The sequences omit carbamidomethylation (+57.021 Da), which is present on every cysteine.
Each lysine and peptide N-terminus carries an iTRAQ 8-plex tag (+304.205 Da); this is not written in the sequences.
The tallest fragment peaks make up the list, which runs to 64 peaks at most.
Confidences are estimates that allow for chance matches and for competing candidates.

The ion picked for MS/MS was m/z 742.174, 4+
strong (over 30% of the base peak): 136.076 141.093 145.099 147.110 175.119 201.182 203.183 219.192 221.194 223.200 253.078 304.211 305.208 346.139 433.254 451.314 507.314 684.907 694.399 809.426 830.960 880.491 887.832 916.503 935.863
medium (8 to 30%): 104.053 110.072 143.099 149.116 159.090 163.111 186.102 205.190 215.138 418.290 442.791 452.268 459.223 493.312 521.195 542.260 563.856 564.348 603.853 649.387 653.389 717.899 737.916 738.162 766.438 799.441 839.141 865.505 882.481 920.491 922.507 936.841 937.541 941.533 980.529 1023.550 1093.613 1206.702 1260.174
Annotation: Y immonium (136.08) | y(1) (175.12) | y(2)++ (304.21) | y(4)++ (433.25) | b(2)++ (442.79) | b(3)++ (507.31) | b(4)++ (563.86) | y(7)++ (603.85) | b(6)++ (649.39) | y(8)++ (653.39) | b(7)++ (684.91) | y(9)++ (717.90) | prec-NH3++++ (737.92) | prec-NH3++++ isotope (738.16) | b(8)++ (766.44) | y(10)++ (799.44) | b(9)++ (830.96) | y(4) (865.51) | b(10)++ (880.49) | y(13)++ (920.49) | y(5) (980.53) | y(6) (1093.61) | y(7) (1206.70)
Potential peptides:
* FKELGNAYEVLIDEEKR (confidence 99%)
Chemical formula: C113[13C]21H217N32[15N]3O39; Bonds covered: 13 of 16; Observed mass: 2964.667 Da

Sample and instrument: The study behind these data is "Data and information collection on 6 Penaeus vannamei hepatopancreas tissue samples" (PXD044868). This one is from Penaeus vannamei. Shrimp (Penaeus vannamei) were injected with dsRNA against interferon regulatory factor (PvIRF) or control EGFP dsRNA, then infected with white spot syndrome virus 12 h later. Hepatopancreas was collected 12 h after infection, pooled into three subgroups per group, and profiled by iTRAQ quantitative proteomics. Experimental condition: material: hepatopancreas; treatment: white spot syndrome virus infection; time: 12 h post infection. Enzyme: trypsin. These spectra were measured on Q Exactive HF.